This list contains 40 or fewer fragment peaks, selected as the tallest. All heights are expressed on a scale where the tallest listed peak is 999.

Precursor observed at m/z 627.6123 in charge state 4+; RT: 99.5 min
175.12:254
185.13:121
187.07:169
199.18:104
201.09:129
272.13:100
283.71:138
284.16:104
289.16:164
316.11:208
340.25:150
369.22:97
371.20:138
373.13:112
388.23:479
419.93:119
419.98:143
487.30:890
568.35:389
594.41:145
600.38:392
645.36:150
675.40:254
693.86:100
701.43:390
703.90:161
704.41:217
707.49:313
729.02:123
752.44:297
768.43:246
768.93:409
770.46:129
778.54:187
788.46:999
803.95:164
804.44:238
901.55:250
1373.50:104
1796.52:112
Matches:
- RKPLVILAEDVDGEALSTLVVNR | 99%
Modified residues: none
Share of listed intensity explained: 73%
Bonds covered: 14 of 22
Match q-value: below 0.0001
Observed mass: 2506.420 Da
Peak assignments:
  175.12 y(1)
  289.16 y(2)
  388.23 y(3)
  487.30 y(4)
  600.38 y(5)
  701.43 y(6)
  788.46 y(7)
  901.55 y(8)
  594.41 b(5)
  707.49 b(6)
  568.35 b(10)^2+
  675.40 b(12)^2+
  703.90 b(13)^2+
  768.43 b(14)^2+
  803.95 b(15)^2+
  272.13 y(2)-NH3
  770.46 y(7)-H2O
  185.13 int. LA
  187.07 int. GE
  201.09 int. AE
  316.11 int. AED
  373.13 int. DGEA
  768.93 b(14)^2+ isotope

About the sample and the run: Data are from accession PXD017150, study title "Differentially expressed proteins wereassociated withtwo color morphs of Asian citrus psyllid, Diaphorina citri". Sample origin: Diaphorina citri. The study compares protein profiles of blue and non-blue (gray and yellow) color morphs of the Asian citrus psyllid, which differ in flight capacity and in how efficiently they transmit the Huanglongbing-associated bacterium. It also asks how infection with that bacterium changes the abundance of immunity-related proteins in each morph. Whole psyllids cryoground, TCA/acetone precipitation, urea/TEAB resuspension, DTT reduction, MMTS alkylation, trypsin digestion, MCX SPE cleanup; LC-MS/MS on a Q Exactive. The proteins were cleaved with trypsin. MS/MS acquired on Q Exactive.